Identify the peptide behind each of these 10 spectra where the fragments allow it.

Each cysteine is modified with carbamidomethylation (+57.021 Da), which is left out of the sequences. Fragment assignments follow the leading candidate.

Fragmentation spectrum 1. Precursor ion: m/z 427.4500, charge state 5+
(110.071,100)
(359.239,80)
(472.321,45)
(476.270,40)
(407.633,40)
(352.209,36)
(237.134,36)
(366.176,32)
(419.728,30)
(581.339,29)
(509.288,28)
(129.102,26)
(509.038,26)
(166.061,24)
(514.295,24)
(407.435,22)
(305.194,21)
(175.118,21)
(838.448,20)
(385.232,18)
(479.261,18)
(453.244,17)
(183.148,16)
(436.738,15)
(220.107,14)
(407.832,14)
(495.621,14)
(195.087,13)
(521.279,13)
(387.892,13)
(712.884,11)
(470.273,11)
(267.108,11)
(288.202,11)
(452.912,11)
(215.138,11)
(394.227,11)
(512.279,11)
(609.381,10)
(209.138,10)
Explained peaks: 175.118: y1 +R, 288.202: y2 +L, 359.239: y3 +A, 472.321: y4 +I, 609.381: y5 +H, 305.194: y5^2+, 838.448: y7 +ND, 419.728: y7^2+, 476.270: y8^2+ +I, 581.339: y10^2+ +PI, 387.892: y10^3+, 514.295: y14^3+, 407.435: y18^5+, 237.134: b2 +VH, 366.176: b3 +E, 479.261: b4 +L, 470.273: b13^3+, 209.138: a2, 195.087: int GH, 267.108: int HE, 110.071: H immonium, 407.633: y18^5+ isotope, 407.832: y18^5+ 2nd isotope
Putative peptide: VHELLGHGKPIINDHIALR with an M+1 precursor
Certainty: 99%

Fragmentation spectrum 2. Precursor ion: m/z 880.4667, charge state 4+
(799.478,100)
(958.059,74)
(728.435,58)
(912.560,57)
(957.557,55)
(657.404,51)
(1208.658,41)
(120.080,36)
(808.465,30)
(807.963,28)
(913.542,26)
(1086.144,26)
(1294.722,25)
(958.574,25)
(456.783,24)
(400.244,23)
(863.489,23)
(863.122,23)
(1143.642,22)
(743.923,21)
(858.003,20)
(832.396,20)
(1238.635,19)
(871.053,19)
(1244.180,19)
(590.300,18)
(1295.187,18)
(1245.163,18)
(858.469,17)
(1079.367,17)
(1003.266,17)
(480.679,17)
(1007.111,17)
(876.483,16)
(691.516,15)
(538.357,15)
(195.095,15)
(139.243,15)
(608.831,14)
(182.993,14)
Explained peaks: 657.404: y6, 728.435: y7 +A, 799.478: y8 +A, 400.244: y8^2+, 912.560: y9 +I, 456.783: y9^2+, 743.923: y14^2+, 807.963: y15^2+ +K, 957.557: y18^2+ +TVV, 1007.111: y19^2+ +V, 1086.144: y21^2+ +GT, 1143.642: y22^2+ +D, 832.396: b8, 120.080: F immonium, 808.465: y15^2+ isotope, 958.059: y18^2+ isotope
Putative peptide: FSGPNSLEVTAEDGTVTVVKFDQAIIAAGSRPIK with an M+1 precursor
Certainty: 70%
Lower-ranked matches: FSGPN(deam)SLEVTAEDGTVTVVKFDQAIIAAGSRPIK - 15%
Either deamidation, or the instrument picked a heavier isotope.

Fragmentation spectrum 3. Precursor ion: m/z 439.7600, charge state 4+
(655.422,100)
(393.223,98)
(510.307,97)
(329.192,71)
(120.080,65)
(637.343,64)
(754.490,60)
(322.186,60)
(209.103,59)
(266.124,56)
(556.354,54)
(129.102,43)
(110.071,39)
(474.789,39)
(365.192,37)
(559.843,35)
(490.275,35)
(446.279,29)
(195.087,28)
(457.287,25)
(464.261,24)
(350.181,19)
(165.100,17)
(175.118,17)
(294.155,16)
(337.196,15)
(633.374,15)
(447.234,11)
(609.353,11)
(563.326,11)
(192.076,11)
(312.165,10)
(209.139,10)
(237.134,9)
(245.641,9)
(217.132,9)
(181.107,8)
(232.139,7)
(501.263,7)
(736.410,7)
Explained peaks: 175.118: y1 +R, 232.139: y2 +G, 329.192: y3 +P, 165.100: y3^2+, 457.287: y4 +K, 556.354: y5 +V, 655.422: y6 +V, 754.490: y7 +V, 446.279: y8^2+ +H, 474.789: y9^2+ +G, 510.307: y10^2+ +A, 559.843: y11^2+ +V, 633.374: y12^2+ +F, 209.103: b2 +AH, 322.186: b3 +L, 393.223: b4 +A, 490.275: b5 +P, 245.641: b5^2+, 637.343: b6 +F, 736.410: b7 +V, 501.263: b10^2+ +AGH, 312.165: y3-17, 181.107: a2, 195.087: int GH, 209.139: int HV-28, 237.134: int HV, 266.124: int AGH, 294.155: int GHV, 365.192: int VAGH, 110.071: H immonium, 120.080: F immonium
Putative peptide: AHLAPFVAGHVVVKPGR with an M+1 precursor
Certainty: 99%

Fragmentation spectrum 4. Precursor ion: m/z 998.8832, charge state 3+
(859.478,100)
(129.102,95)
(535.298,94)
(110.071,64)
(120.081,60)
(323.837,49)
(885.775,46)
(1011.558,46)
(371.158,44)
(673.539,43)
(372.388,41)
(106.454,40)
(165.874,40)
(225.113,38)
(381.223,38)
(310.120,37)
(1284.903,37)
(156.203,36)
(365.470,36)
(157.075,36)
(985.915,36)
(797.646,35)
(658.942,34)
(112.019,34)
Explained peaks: 381.223: y3 +PHK, 535.298: y5 +PG, 859.478: y8 +PVQ, 129.102: y1-18, 371.158: int PADS, 110.071: H immonium
Putative peptide: AITSVAVEPADSPVITQTLAGLPVQPGPHK with an M+1 precursor
Certainty: 60%

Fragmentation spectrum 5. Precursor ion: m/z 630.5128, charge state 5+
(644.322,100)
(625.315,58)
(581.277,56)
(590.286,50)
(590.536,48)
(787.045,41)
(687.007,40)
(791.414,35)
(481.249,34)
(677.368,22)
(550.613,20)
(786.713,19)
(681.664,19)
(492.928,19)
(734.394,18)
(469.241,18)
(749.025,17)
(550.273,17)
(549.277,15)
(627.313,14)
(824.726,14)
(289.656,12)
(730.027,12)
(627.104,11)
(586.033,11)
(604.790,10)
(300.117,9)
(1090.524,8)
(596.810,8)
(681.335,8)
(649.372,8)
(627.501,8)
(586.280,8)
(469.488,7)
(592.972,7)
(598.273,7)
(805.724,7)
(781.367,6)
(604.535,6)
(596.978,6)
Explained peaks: 596.810: y13^2+, 492.928: y16^3+ +AGR, 550.273: y18^3+ +GD, 592.972: y19^3+ +Q, 625.315: y20^3+ +P, 644.322: y21^3+ +G, 687.007: y22^3+ +Q, 730.027: y23^3+ +E, 749.025: y24^3+ +G, 786.713: y25^3+ +P(ox), 805.724: y26^3+ +G, 824.726: y27^3+ +G, 481.249: b5, 289.656: b6^2+ +P, 677.368: b7 +V, 734.394: b8 +G, 791.414: b9 +G, 1090.524: b12 +P(ox)GE, 649.372: a7, 627.104: precursor-17^5+, 300.117: int P(ox)GE, 787.045: y25^3+ isotope
Putative peptide: RGPP(ox)GPVGGP(ox)GEQGPQGDAGRP(ox)GAAGRP(ox)GPAGPR
Certainty: 30%

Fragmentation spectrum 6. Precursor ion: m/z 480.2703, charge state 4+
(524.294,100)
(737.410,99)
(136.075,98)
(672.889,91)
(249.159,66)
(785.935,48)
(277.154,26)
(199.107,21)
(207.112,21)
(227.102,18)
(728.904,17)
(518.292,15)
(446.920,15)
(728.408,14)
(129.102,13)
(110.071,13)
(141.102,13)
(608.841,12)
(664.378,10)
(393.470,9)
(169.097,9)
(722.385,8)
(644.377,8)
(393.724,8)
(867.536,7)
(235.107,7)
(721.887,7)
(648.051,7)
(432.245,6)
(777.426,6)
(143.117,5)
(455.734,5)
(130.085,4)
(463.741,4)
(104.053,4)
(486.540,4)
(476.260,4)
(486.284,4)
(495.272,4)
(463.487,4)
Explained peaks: 867.536: y8, 644.377: y11^2+ +TYR, 672.889: y12^2+ +G, 737.410: y13^2+ +E, 785.935: y14^2+ +P, 524.294: y14^3+, 393.470: y14^4+, 277.154: b2 +LY, 129.102: y1-18, 130.085: y1-17, 664.378: y12-17^2+, 728.408: y13-18^2+, 728.904: y13-17^2+, 777.426: y14-17^2+, 249.159: a2, 141.102: int AP-28, 169.097: int AP, 199.107: int PE-28, 207.112: int YA-28, 227.102: int PE, 235.107: int YA, 136.075: Y immonium, 393.724: y14^4+ isotope
Putative peptide: LYAPEGTYRPVASRPIK
Certainty: 90%

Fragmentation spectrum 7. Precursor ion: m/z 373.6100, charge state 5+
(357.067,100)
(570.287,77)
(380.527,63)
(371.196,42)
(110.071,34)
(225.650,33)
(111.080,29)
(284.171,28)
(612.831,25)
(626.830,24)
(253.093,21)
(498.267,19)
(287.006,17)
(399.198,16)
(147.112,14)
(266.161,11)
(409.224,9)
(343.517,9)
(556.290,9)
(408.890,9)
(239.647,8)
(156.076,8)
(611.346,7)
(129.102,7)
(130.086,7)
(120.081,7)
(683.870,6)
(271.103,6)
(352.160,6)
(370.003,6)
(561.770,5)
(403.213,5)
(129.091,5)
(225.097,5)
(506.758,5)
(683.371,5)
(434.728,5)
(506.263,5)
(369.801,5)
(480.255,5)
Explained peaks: 147.112: y1 +K, 284.171: y2 +H, 399.198: y3 +D, 498.267: y4 +V, 611.346: y5 +I, 239.647: b4^2+, 506.263: b8^2+, 570.287: b9^2+ +Q, 380.527: b9^3+, 626.830: b10^2+ +I, 683.371: b11^2+ +I, 129.102: y1-18, 130.086: y1-17, 266.161: y2-18, 480.255: y4-18, 561.770: b9-17^2+, 369.801: precursor-18^5+, 370.003: precursor-17^5+, 225.097: int HD-28, 253.093: int HD, 352.160: int VDH, 110.071: H immonium, 120.081: F immonium, 683.870: b11^2+ isotope
Putative peptide: IRAHDDRFQIIVDHK with an M+1 precursor
Certainty: 99%

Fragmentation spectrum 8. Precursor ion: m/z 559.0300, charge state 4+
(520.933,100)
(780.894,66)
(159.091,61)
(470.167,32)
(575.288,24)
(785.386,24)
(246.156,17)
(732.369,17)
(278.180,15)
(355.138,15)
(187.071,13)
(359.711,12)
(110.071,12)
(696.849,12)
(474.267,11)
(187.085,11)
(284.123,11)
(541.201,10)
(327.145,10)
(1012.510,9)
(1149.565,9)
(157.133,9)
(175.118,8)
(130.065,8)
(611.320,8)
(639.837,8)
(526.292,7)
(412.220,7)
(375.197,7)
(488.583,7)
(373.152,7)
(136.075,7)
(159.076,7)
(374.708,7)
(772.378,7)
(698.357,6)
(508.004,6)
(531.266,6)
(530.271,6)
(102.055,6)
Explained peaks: 175.118: y1 +R, 246.156: y2 +A, 375.197: y3 +E, 474.267: y4 +V, 611.320: y5 +H, 698.357: y6 +S, 785.386: y7 +S, 1012.510: y9 +NI, 1149.565: y10 +H, 575.288: y10^2+, 696.849: y12^2+ +DK, 732.369: y13^2+ +A, 488.583: y13^3+, 780.894: y14^2+ +P, 520.933: y14^3+, 187.071: b2 +EG, 373.152: b3 +W, 772.378: y14-17^2+, 355.138: b3-18, 470.167: b4-18, 541.201: b5-18, 102.055: a1, 159.076: a2, 284.123: int PAD, 412.220: int PADK, 110.071: H immonium, 159.091: W immonium
Putative peptide: EGWDAIPADKHNISSHVEAR with an M+1 precursor
Certainty: 99%

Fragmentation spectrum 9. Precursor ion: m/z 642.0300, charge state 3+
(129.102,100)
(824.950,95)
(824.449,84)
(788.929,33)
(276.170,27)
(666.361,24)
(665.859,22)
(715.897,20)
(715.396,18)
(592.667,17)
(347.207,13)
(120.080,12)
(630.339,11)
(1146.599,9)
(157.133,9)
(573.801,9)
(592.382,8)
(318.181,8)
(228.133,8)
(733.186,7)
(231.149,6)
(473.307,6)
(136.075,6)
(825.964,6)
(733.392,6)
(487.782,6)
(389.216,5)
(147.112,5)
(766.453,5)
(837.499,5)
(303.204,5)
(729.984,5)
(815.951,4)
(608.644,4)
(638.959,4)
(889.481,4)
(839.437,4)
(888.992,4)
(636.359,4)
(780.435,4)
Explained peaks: 147.112: y1 +K, 303.204: y3 +GV, 473.307: y5 +GL, 766.453: y8 +GHV, 837.499: y9 +A, 487.782: y10^2+ +H, 1146.599: y12 +GD, 573.801: y12^2+, 630.339: y13^2+ +I, 665.859: y14^2+ +A, 715.396: y15^2+ +V, 788.929: y16^2+ +F, 824.449: y17^2+ +A, 592.667: y18^3+ +K, 276.170: b2 +FK, 347.207: b3 +A, 839.437: b17^2+, 129.102: y1-18, 228.133: int GLG, 318.181: int AFV, 389.216: int AFVA, 120.080: F immonium, 666.361: y14^2+ isotope, 715.897: y15^2+ isotope, 824.950: y17^2+ isotope
Putative peptide: FKAFVAIGDHAGHVGLGVK with an M+1 precursor
Certainty: 99%

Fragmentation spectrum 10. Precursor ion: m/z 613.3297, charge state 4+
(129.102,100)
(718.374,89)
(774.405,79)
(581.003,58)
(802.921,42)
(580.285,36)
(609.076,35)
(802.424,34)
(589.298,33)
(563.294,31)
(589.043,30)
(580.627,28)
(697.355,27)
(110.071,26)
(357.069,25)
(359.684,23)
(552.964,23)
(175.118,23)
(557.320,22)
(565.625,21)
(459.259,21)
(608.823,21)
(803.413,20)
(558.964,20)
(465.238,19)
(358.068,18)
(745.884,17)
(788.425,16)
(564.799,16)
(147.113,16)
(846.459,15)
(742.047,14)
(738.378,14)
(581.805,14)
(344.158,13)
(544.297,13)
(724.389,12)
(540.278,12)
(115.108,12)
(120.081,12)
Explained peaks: 147.113: y1 +K, 718.374: y8, 359.684: y8^2+, 846.459: y9 +K, 557.320: y12^2+ +GPI, 742.047: y21^3+, 774.405: y22^3+ +P, 697.355: b12^2+, 465.238: b12^3+, 745.884: b13^2+ +P, 802.424: b14^2+ +I, 129.102: y1-18, 608.823: precursor-17^4+, 110.071: H immonium, 120.081: F immonium, 609.076: precursor-17^4+ isotope, 802.921: b14^2+ isotope
Putative peptide: KPIERPMFAHEGPIKPSTSAAGK with an M+1 precursor
Certainty: 90%

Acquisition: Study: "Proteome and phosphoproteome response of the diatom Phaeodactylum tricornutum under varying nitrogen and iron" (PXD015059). Sample conditions: organism: Phaeodactylum tricornutum; material: cells. Protein cleavage by trypsin. Note that the instrument was LTQ Orbitrap Velos.